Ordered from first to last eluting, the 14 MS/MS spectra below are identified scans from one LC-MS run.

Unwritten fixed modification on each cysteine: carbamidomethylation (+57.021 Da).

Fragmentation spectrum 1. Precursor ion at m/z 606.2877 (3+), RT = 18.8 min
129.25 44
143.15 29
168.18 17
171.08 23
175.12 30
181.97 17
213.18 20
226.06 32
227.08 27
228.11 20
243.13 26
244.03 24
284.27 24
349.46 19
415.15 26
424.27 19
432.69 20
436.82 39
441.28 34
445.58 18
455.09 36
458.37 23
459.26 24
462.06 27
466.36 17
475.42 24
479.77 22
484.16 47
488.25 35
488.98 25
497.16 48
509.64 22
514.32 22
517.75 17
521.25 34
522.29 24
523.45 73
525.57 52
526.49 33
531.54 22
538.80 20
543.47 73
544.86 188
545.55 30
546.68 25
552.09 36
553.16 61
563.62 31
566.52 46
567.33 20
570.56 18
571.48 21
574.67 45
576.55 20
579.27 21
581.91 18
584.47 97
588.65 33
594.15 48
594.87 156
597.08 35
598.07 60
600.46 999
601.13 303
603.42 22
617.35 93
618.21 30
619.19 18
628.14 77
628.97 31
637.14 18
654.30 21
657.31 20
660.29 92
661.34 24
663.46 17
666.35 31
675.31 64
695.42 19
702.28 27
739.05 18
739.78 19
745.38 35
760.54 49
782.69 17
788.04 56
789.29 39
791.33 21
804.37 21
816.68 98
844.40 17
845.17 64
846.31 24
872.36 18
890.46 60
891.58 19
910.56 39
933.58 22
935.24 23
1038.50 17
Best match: QGGPEDKSKTEDSPWR (confidence 99%)
Taxon: Methylorubrum extorquens
Observed mass: 1815.841 Da
Stretches of unproven order: Q1-G2, P4-D6, K7-K9, T10-E11, D12-S13, P14-W15
Assigned peaks: precursor-H2O(3+) 600.46 | y14(3+) or y9-NH3(2+) 544.86 | y14(2+) 816.68 | b6 584.47 | y10(2+) 617.35 | y5 660.29 | y7 890.46 | y1 175.12 | b3 243.13 | y5 iso1 661.34 | y3 458.37 | y7 iso1 891.58

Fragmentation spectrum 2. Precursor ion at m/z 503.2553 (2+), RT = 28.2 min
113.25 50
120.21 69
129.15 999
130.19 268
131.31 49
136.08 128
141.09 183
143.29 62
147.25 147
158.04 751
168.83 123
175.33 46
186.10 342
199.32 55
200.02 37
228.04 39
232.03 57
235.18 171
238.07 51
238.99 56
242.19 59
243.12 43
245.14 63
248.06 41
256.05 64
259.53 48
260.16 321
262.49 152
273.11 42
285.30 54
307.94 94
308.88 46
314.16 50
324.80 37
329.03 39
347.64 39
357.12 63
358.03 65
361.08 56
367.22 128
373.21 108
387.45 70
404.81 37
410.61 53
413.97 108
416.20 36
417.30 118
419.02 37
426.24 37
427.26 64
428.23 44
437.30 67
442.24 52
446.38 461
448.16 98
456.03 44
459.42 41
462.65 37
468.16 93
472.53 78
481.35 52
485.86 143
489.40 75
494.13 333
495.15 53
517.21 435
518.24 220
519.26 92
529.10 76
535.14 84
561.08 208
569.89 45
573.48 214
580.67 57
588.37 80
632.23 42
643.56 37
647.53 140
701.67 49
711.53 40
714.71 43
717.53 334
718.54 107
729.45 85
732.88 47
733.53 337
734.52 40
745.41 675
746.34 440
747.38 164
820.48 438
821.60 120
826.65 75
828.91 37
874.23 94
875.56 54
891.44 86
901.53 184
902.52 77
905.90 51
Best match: NASCAELLK (confidence 99%)
Taxon: Methylorubrum extorquens
Observed mass: 1004.496 Da
Stretches of unproven order: A5-E6
Assigned peaks: y1-H2O 129.15 | a2 158.04 | y8(2+) 446.38 | y7 820.48 | b2 186.10 | y6 733.53 | precursor-H2O(2+) 494.13 | y2 260.16 | y5 573.48 | y1 147.25 | y6(2+) 367.22 | y7 iso1 821.60 | y3 373.21 | y8 891.44 | b7-NH3 729.45 | b3-NH3 256.05 | a3 245.14 | b3 273.11 | y6 iso1 734.52 | b4-NH3 416.20

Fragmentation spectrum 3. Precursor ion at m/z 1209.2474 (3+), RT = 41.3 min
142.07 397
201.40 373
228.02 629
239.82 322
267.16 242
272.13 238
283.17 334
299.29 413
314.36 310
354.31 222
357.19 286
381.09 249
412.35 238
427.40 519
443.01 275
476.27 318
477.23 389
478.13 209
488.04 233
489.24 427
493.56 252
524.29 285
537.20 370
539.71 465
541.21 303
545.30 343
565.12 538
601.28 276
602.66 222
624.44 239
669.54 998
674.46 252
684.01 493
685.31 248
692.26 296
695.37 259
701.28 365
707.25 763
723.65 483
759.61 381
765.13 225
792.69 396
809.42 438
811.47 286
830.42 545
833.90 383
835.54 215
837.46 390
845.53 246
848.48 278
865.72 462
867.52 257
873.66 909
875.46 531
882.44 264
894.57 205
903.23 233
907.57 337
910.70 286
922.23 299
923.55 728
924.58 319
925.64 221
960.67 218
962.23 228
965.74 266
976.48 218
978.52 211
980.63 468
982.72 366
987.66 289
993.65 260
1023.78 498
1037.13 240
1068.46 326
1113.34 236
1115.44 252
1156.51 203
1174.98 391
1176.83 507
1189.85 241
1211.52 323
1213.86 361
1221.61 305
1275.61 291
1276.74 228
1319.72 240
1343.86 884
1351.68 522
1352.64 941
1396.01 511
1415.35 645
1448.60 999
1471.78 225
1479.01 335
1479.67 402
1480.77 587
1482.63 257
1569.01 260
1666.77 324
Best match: NLAGGQQPASPGTVGAM(+15.99)NNVGAGQGVGNKPGSDQTSSAK (confidence 90%)
Taxon: Methylorubrum extorquens
Observed mass: 3624.720 Da
Stretches of unproven order: N1-L2, G4-Q6, P8-A9, P11-V14, G15-M17, N18-V20, G21-G31, S32-K39
Assigned peaks: y19(2+) 873.66 | b2 228.02 | y29(2+) 1351.68 | b3 299.29 | y32(2+) 1479.67 | y25(2+) 1174.98 | b9 837.46 | b6 541.21 | b6-NH3 524.29 | b19-H2O(2+) 882.44 | y22(2+) 1037.13 | y8(2+) 412.35 | b21-H2O(2+) 960.67

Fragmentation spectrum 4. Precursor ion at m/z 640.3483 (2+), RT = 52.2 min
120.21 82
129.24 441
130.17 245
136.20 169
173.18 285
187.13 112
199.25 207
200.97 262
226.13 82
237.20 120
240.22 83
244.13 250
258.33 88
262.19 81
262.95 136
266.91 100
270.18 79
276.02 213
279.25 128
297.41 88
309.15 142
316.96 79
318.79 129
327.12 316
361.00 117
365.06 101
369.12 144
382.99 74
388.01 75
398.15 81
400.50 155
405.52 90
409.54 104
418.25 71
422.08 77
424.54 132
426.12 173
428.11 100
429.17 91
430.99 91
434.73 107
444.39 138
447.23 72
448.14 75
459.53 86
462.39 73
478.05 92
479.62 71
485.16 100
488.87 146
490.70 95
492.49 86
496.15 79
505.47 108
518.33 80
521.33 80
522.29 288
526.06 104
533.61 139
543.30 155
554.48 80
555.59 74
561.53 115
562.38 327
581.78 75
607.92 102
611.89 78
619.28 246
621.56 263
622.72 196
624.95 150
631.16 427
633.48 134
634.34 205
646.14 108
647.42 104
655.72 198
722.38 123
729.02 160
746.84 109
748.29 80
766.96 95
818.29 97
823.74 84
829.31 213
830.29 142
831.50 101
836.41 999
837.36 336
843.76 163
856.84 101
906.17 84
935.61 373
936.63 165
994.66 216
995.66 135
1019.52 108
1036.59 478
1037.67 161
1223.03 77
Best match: SGVTVNTVFVEK (confidence 99%)
Observed mass: 1278.682 Da
Stretches of unproven order: S1-V3, T7-V8, F9-V10, E11-K12
Assigned peaks: y7 836.41 | y9 1036.59 | y1-H2O 129.24 | precursor-H2O(2+) 631.16 | y8 935.61 | y7 iso1 837.36 | b4-H2O 327.12 | y4 522.29 | b3 244.13 | y2 276.02 | y8 iso1 936.63 | y9 iso1 1037.67 | b5 444.39 | y6 722.38 | y9-NH3 1019.52 | b3-H2O 226.13 | immonium F 120.21

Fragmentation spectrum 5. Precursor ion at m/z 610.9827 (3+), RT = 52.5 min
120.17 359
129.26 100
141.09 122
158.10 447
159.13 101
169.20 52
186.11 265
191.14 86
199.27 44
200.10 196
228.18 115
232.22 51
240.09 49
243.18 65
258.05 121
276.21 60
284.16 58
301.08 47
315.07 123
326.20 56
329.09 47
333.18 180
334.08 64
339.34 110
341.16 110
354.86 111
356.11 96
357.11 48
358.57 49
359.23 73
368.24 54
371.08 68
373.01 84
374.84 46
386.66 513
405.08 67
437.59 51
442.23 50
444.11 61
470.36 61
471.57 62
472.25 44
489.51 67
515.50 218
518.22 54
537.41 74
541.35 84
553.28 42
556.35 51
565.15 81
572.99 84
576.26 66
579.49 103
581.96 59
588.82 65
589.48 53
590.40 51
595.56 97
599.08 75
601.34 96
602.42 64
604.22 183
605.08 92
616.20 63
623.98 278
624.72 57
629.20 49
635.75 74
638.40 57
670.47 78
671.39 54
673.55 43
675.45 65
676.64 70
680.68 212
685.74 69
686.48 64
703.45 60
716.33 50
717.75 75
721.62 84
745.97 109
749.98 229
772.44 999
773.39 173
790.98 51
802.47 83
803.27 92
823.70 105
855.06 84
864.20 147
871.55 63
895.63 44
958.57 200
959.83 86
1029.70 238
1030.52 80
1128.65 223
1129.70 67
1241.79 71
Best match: NAFGAEIVASVPADEKGR (confidence 99%)
Observed mass: 1829.926 Da
Stretches of unproven order: N1-A2, A5-E6, D14-K16, G17-R18
Assigned peaks: y7 772.44 | y7(2+) 386.66 | a2 158.10 | immonium F 120.17 | b2 186.11 | y10 1029.70 | y15(2+) 749.98 | y11 1128.65 | y10(2+) 515.50 | y9 958.57 | y5 604.22 | b3 333.18 | y7 iso1 773.39 | y16(2+) 823.70 | y5 iso1 605.08 | y14(2+) 721.62 | b8 802.47 | y11(2+) 565.15 | y10 iso1 1030.52 | y12 1241.79 | y11 iso1 1129.70 | y6 675.45 | y8 871.55 | b7 703.45 | y2 232.22

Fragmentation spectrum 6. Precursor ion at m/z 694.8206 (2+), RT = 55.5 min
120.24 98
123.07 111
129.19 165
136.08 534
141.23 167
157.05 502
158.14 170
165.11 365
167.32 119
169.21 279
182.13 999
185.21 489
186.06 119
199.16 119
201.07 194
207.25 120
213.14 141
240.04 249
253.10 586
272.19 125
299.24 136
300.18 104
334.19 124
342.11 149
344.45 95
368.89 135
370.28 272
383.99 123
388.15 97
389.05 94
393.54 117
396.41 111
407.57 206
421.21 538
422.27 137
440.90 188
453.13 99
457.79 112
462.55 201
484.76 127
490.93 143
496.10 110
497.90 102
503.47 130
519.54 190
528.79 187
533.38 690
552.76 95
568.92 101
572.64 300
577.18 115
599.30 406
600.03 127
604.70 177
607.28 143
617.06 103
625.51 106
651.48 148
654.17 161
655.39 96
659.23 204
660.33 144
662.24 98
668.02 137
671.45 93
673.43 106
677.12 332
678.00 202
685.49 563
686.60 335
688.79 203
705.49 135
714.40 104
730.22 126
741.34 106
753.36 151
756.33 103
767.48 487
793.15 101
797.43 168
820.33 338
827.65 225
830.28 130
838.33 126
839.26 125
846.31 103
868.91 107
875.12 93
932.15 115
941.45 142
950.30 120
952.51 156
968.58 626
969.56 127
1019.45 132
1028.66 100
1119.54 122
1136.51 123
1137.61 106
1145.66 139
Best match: ALANPSDSPDPAAY (confidence 90%)
Taxon: Methylorubrum extorquens
Observed mass: 1387.627 Da
Stretches of unproven order: A1-L2, A3-N4, P5-S8, P9-D10, P11-A12
Assigned peaks: y1 182.13 | b10 968.58 | y2 253.10 | precursor-H2O(2+) 685.49 | y4 421.21 | immonium Y 136.08 | a2 157.05 | b2 185.21 | b4 370.28 | y4 iso1 422.27 | y10 1019.45 | b10 iso1 969.56 | b12 1136.51 | b12-NH3 1119.54 | b12 iso1 1137.61 | b8 756.33

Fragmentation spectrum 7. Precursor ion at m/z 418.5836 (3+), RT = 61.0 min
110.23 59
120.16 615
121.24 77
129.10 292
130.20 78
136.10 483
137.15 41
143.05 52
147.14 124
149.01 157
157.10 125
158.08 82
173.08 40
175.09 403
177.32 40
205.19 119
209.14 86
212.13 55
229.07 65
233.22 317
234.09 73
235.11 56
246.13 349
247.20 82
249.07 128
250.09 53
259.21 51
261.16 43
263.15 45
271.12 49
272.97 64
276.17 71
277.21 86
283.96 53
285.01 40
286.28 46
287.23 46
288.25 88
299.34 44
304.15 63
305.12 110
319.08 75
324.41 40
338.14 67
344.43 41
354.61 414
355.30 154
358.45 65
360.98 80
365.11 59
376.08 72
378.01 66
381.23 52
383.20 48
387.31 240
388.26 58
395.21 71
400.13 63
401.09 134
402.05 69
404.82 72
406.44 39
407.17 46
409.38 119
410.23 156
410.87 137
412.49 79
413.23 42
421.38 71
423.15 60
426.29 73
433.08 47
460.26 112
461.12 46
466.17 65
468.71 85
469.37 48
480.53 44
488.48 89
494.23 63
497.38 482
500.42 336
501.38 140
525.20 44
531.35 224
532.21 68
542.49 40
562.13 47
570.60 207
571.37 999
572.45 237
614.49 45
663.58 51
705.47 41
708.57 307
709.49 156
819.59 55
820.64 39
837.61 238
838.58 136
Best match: IFGVEHALVLR (confidence 99%)
Observed mass: 1252.729 Da
Stretches of unproven order: I1-F2, H6-A7
Assigned peaks: immonium F 120.16 | y9(2+) 497.38 | y6(2+) 354.61 | y1 175.09 | y4 500.42 | a2 233.22 | y6 708.57 | y3 387.31 | y7 837.61 | b10-H2O(2+) 531.35 | y6 iso1 709.49 | y4 iso1 501.38 | y7 iso1 838.58 | y1-H2O 157.10 | y9-H2O(2+) 488.48 | y2 288.25 | y8(2+) 468.71 | immonium H 110.23 | y3 iso1 388.26 | b2 261.16

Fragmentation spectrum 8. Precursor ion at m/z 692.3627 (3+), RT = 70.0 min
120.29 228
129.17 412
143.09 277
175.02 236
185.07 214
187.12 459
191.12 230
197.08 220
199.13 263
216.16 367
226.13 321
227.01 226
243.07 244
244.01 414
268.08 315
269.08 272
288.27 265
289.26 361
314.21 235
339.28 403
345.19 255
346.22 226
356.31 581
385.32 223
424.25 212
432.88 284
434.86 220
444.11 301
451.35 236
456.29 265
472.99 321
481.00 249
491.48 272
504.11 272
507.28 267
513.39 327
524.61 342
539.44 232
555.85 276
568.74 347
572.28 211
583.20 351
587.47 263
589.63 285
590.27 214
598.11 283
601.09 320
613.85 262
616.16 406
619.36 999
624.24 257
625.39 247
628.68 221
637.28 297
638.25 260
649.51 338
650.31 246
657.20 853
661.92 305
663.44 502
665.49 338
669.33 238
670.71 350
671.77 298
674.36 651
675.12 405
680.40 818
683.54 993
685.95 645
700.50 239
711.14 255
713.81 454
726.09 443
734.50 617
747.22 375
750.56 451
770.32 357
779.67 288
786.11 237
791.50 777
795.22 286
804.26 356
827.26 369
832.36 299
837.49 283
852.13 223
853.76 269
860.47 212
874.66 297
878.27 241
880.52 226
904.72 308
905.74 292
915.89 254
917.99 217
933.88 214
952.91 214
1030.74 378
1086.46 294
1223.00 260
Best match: QNLLSLQDTSALTATTQNR (confidence 99%)
Observed mass: 2074.066 Da
Stretches of unproven order: Q1-N2, S5-L6, Q7-T9, S10-A11, T13-A14, T16-Q17
Assigned peaks: y5 619.36 | y7 791.50 | b3 356.31 | y2 289.26 | y15(2+) 804.26 | y8 904.72 | b15(2+) 779.67 | b9(2+) 507.28 | b2 243.07 | b6 669.33 | b4-H2O 451.35 | y1 175.02 | b5-NH3 539.44 | y16(2+) 860.47

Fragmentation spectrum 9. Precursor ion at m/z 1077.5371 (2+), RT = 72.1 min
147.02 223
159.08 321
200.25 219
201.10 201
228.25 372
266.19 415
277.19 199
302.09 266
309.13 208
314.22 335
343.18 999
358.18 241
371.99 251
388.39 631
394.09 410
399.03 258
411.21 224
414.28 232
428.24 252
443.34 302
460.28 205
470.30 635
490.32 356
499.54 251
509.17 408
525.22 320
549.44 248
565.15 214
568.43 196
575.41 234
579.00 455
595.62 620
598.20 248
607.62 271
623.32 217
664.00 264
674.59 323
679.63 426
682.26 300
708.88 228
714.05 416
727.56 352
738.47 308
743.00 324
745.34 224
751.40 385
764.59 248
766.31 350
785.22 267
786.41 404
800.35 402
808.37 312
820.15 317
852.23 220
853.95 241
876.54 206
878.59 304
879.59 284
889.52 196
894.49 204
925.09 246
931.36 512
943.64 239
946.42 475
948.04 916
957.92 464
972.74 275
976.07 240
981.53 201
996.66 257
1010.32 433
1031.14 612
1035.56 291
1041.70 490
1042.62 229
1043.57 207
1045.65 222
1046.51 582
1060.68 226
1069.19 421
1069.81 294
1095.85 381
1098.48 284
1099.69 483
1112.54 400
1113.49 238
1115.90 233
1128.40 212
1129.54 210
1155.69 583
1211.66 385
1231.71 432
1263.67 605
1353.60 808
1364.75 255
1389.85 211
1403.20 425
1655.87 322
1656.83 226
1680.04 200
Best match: VKDGVVTDEVAYLSAMEEAK (confidence 99%)
Taxon: Methylorubrum extorquens
Observed mass: 2153.060 Da
Stretches of unproven order: V1-K2, G4-V5, T7-E9, S14-A19
Assigned peaks: b3 343.18 | y9 1041.70 | y10 1112.54 | y11 1211.66 | b2 228.25 | y15 1655.87 | y8 878.59 | b6 598.20 | b9 943.64 | y15 iso1 1656.83 | y1 147.02 | a2 200.25 | b13 1389.85

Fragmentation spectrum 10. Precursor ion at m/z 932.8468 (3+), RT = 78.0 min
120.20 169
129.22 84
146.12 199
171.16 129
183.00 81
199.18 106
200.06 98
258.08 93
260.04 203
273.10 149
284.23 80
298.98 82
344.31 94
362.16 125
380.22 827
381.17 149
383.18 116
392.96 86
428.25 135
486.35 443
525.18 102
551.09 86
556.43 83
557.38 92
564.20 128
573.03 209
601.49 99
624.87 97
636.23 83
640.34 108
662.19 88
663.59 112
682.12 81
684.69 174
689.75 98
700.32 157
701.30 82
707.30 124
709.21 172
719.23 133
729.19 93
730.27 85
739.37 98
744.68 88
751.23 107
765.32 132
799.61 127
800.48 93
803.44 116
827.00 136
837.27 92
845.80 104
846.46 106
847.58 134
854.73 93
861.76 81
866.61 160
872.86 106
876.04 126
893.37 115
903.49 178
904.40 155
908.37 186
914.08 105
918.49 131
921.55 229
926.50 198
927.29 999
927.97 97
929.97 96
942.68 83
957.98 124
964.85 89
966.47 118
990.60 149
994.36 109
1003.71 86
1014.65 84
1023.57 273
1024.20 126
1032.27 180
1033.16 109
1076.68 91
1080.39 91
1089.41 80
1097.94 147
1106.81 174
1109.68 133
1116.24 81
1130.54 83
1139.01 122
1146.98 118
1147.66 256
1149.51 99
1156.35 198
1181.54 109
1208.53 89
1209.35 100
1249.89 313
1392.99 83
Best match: QAVENDVHIVGVSSLAAGHLTLVPELK (confidence 90%)
Observed mass: 2795.519 Da
Stretches of unproven order: Q1-V3, N5-H8, I9-L20, T21-V23, P24-E25, L26-K27
Assigned peaks: precursor-H2O(3+) 927.29 | y4 486.35 | y24(2+) 1249.89 | y2 260.04 | b23(2+) 1156.35 | y10 or b22(2+) 1106.81 | b4 428.25 | y7 799.61 | b8 893.37 | b6-NH3 640.34 | b7-NH3 739.37

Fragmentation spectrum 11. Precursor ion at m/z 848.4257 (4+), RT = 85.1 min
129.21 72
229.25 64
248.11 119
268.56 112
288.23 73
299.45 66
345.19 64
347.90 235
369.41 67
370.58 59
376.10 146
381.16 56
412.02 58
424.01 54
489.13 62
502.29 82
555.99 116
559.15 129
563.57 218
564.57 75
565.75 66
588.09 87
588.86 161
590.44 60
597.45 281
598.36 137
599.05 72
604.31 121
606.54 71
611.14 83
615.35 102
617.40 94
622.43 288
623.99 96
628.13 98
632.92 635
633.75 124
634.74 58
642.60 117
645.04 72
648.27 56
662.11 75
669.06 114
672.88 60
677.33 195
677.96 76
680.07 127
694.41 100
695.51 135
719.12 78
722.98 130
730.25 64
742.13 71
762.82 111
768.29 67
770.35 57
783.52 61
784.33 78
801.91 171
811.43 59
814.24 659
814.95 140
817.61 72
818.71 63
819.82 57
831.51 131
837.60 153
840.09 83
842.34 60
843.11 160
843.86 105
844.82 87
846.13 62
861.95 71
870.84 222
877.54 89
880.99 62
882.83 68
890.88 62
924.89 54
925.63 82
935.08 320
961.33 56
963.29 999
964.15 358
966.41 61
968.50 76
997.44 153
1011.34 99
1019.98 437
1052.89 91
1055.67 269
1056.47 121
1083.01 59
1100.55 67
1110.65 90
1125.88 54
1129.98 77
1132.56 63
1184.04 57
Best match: HDAGPGSPYDLTAAIGQISDEVAPREGEPVITK (confidence 99%)
Observed mass: 3389.674 Da
Stretches of unproven order: H1-G4, P5-S7, P8-D10, T12-A14, S19-A23, P24-I31, T32-K33
Assigned peaks: y18(2+) 963.29 | y15(2+) 814.24 | b13-H2O(2+) 632.92 | y19(2+) 1019.98 | b7 622.43 | y16(2+) 870.84 | y10(2+) 563.57 | b14(2+) 677.33 | b10 997.44 | b7-H2O 604.31 | y2 248.11 | y18(3+) 642.60 | b11(2+) 555.99 | b16(2+) 762.82 | b11 1110.65 | b4 381.16

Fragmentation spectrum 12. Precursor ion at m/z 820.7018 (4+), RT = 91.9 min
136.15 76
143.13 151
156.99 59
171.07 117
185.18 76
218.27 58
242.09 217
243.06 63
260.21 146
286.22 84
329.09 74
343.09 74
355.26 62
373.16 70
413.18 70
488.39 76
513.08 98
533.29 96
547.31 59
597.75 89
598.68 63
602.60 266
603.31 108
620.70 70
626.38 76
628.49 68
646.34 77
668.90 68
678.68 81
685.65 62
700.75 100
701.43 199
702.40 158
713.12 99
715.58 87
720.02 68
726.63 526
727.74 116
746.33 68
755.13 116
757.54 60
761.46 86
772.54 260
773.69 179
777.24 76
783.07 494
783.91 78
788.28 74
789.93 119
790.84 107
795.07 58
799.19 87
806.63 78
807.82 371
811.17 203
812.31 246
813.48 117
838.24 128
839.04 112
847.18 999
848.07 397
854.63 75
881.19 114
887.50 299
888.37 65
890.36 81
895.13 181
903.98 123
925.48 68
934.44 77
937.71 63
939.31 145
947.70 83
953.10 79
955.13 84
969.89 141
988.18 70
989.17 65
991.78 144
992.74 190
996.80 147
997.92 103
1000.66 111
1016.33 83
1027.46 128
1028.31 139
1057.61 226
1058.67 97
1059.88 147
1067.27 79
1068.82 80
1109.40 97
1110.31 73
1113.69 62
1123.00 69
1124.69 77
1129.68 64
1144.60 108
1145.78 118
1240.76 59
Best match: IASESKRPGLILADIQLADGSSGLDAVNDLLK (confidence 99%)
Taxon: Methylorubrum extorquens
Observed mass: 3278.778 Da
Stretches of unproven order: I1-A2, S3-A13, L17-A18, G20-S21, D25-A26, V27-L30, L31-K32
Assigned peaks: b16(2+) 847.18 | b14(2+) 726.63 | b15(2+) 783.07 | y8 887.50 | y7 or b7 772.54 | y10 1057.61 | y6 701.43 | b19(2+) 996.80 | y2 260.21 | b18(2+) 939.31 | b16-H2O(2+) 838.24 | y9 1000.66 | y11 1144.60 | y10 iso1 1058.67 | b20-H2O(2+) 1016.33 | b21(2+) 1068.82 | a11 1124.69 | b2 185.18 | b13(2+) 668.90 | y8 iso1 888.37 | y3-H2O 355.26

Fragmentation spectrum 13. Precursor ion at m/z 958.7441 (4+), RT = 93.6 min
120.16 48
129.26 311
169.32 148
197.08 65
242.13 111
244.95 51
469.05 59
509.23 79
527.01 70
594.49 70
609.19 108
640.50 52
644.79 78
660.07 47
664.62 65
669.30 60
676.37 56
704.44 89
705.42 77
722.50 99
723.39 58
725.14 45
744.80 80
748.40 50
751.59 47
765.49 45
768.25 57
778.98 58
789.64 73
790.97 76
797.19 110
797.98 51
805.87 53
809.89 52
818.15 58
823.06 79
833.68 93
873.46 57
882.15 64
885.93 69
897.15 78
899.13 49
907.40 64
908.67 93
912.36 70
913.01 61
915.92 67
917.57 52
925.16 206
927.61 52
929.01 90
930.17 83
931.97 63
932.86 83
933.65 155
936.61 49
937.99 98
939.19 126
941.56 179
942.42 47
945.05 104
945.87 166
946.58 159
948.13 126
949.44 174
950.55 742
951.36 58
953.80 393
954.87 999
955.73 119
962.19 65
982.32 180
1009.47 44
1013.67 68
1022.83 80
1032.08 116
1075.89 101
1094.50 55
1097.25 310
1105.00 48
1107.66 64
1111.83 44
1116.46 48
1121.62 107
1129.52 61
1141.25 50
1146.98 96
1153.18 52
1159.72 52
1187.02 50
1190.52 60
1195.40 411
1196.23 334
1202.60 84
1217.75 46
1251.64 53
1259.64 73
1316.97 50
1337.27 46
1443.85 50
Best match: LKPGSATLPFFGVQPVMVDAEGKILDGACEGNLCIK (confidence 90%)
Taxon: Methylorubrum extorquens
Observed mass: 3830.947 Da
Stretches of unproven order: L1-F11, V13-Q14, M17-V18, D19-E30, G31-K36
Assigned peaks: y22(2+) 1195.40 | y1-H2O 129.26 | y20(2+) 1097.25 | y18(2+) 982.32 | b2 or b5(2+) 242.13 | y22(3+) 797.19 | b12(2+) 609.19 | y10 or b22(2+) 1121.62 | b14(2+) 722.50 | y21(2+) 1146.98 | y6 704.44 | b11 1159.72 | b14 1443.85 | immonium F 120.16 | y25(2+) 1337.27

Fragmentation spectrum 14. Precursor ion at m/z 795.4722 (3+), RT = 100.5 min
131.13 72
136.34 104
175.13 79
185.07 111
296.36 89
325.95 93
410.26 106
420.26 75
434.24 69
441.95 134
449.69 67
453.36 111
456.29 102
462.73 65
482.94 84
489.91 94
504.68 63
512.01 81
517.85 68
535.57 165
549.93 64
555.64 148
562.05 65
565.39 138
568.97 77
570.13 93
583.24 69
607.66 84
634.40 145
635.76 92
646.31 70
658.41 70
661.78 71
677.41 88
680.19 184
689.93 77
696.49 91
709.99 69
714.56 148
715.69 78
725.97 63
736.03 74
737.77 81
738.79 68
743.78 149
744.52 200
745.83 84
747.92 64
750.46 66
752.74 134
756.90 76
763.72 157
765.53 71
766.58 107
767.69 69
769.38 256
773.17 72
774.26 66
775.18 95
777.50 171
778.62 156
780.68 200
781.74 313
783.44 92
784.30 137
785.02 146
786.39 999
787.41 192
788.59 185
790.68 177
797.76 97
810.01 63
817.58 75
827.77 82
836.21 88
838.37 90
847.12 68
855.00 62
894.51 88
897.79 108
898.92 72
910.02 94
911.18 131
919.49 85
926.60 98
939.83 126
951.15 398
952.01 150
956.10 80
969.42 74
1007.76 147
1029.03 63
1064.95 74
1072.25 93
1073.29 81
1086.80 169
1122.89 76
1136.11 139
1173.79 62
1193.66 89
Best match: VIASLPLGIEGVLDAGLPARLPGR (confidence 90%)
Observed mass: 2383.395 Da
Stretches of unproven order: V1-I2, A3-L5, P6-G8, I9-E10, G11-L13, D14-L17, P18-G23
Assigned peaks: y19(2+) 951.15 | b16-H2O(2+) 744.52 | y22(2+) 1086.80 | y20(2+) or y10 1007.76 | a2 185.07 | y7 766.58 | y14(2+) 696.49 | y1 175.13 | y16(2+) 817.58 | y7 iso1 767.69 | y11(2+) 562.05 | b17(2+) 810.01

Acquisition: The origin of the sample is Methylorubrum extorquens PA1. Conditions of this sample: strain: PA1; material: bacterial cells; setting: in planta (Arabidopsis thaliana phyllosphere). Digestion of the proteins employed trypsin. Note that the data were acquired on Orbitrap Fusion with HCD fragmentation. Fragment masses are of low resolution, good to about 0.5 m/z.